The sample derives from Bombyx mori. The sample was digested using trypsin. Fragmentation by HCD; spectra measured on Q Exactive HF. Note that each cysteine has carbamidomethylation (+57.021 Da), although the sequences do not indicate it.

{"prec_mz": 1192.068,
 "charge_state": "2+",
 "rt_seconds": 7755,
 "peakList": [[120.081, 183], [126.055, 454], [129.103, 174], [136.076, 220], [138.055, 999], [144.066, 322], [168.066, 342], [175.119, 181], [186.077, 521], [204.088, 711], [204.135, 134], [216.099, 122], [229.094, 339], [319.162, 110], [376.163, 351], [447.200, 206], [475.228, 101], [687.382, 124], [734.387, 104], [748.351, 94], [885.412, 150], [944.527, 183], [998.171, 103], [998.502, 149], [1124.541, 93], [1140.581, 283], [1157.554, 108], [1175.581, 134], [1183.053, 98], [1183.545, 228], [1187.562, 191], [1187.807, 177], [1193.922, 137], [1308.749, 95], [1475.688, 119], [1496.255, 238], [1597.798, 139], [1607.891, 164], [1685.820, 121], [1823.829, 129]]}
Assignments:
204.14	y2 +GK
319.16	y3 +N[+0.9840]
748.35	y7
885.41	y8 +H
998.50	y9 +L
1475.69	y14
1823.83	y17 +GYQ
229.09	b2 +NN
376.16	b3 +F
447.20	b4 +A
129.10	y1-H2O
1183.05	prec-H2O^2+
1183.55	prec-NH3^2+
120.08	immonium F
136.08	immonium Y
Ranking:
1) NNFALGYQSGDFALHTNVDN[+0.9840]GK | 0.90
Modifications: deamidation on N20; Intensity explained: 30%; Protein match: Voltage-dependent anion-selective channel protein 3 (101739703, A0A8R2APP9); Taxon: Bombyx mori